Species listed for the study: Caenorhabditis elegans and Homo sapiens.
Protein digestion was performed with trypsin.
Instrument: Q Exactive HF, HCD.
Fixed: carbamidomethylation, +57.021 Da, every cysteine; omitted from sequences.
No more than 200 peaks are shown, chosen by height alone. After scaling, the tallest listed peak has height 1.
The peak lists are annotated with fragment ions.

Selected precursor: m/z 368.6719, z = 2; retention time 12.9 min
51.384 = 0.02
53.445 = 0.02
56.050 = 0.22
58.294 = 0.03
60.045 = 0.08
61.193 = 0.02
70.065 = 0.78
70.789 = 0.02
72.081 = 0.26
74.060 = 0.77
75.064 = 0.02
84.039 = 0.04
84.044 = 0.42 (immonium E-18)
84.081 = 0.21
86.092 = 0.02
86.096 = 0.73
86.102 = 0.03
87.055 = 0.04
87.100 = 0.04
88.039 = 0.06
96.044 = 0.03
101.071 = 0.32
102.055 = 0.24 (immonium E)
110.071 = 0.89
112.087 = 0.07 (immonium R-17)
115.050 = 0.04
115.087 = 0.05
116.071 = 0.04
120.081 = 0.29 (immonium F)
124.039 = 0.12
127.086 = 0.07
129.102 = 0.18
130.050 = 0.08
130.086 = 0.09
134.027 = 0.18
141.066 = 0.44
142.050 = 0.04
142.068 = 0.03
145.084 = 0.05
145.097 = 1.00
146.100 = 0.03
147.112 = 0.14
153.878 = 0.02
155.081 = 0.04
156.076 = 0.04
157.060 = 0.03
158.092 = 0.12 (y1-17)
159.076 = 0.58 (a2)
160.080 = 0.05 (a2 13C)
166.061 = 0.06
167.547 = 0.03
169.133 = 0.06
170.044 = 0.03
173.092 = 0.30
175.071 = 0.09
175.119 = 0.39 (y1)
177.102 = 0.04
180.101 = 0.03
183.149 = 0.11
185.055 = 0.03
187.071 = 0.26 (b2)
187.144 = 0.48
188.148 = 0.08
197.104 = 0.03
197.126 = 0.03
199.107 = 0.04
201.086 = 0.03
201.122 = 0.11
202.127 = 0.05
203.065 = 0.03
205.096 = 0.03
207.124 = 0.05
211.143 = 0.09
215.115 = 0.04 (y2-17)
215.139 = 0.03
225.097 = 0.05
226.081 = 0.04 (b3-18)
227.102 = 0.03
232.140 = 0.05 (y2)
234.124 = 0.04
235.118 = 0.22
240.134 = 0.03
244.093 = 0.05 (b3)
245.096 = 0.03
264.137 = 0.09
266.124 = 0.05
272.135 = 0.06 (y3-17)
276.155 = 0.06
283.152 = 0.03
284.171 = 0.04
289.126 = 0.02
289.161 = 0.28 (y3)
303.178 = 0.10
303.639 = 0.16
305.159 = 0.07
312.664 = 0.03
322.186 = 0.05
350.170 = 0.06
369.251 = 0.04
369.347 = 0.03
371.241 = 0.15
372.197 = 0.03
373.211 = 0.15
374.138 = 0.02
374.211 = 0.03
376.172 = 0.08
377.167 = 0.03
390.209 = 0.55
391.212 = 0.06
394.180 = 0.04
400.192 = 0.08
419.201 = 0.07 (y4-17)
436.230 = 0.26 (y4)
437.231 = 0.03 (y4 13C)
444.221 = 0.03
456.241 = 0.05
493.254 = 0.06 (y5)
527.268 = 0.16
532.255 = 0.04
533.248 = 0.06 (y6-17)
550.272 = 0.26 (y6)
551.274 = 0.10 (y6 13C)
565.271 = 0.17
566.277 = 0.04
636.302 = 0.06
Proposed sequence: GEGGFGGR
Confidence: almost certain
Modified residues: none; Monoisotopic mass: 735.3300 Da; Share of listed intensity explained: 24%; Protein: Nucleolin (NCL, P19338); Residues: 649-656; Organism: Homo sapiens; Measured neutral mass: 735.329 Da